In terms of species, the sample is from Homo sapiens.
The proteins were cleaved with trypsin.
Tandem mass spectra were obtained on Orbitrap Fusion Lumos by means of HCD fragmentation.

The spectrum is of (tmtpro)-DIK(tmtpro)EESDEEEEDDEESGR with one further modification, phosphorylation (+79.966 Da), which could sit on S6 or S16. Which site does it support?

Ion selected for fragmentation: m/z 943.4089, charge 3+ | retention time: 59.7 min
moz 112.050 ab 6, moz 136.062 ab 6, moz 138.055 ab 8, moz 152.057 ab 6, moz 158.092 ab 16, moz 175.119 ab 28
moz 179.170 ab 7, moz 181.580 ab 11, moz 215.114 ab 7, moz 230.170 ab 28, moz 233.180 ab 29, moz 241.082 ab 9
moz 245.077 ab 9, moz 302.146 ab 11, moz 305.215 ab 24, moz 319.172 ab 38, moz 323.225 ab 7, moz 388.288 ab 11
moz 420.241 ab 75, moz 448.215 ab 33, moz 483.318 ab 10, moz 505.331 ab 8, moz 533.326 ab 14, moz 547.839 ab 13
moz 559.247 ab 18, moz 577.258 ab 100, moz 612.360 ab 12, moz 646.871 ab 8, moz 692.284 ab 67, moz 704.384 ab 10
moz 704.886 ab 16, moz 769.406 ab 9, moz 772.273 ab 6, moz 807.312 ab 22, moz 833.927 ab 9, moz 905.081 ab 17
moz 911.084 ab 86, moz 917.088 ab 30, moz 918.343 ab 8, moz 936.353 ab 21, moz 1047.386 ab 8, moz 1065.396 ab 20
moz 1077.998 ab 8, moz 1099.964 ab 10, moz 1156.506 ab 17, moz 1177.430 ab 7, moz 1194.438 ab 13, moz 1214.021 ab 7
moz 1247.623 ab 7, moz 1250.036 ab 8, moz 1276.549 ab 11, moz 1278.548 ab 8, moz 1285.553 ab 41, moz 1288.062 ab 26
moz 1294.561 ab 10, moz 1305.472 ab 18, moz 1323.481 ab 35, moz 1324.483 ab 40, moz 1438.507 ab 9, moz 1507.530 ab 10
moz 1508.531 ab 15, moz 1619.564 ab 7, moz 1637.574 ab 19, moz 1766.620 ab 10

Supporting ion data: y3+ at 319.172, y5+ at 577.258 and y6+ at 692.284. Fit: S6, not S16. Site assignment: S6 ((tmtpro)-DIK(tmtpro)EES(ph)DEEEEDDEESGR).

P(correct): 0.99
Peak identities: 175.119 [y1+], 319.172 [y3+], 448.215 [y4+], 577.258 [y5+], 692.284 [y6+], 807.312 [y7+], 936.353 [y8+], 1065.396 [y9+], 1194.438 [y10+], 1323.481 [y11+], 1438.507 [y12+], 420.241 [b1+], 533.326 [b2+], 483.318 [b3++], 547.839 [b4++], 612.360 [b5++], 158.092 [y1-NH3+], 215.114 [y2-NH3+], 302.146 [y3-NH3+], 559.247 [y5-H2O+], 918.343 [y8-H2O+], 1047.386 [y9-H2O+], 1305.472 [y11-H2O+], 1507.530 [y13-H3PO4+], 646.871 [b6-H3PO4++], 704.384 [b7-H3PO4++], 505.331 [a2+], 245.077 [internal DE], 305.215 [intact tag], 704.886 [b7-H3PO4++ iso1], 1324.483 [y11+ iso1], 1508.531 [y13-H3PO4+ iso1]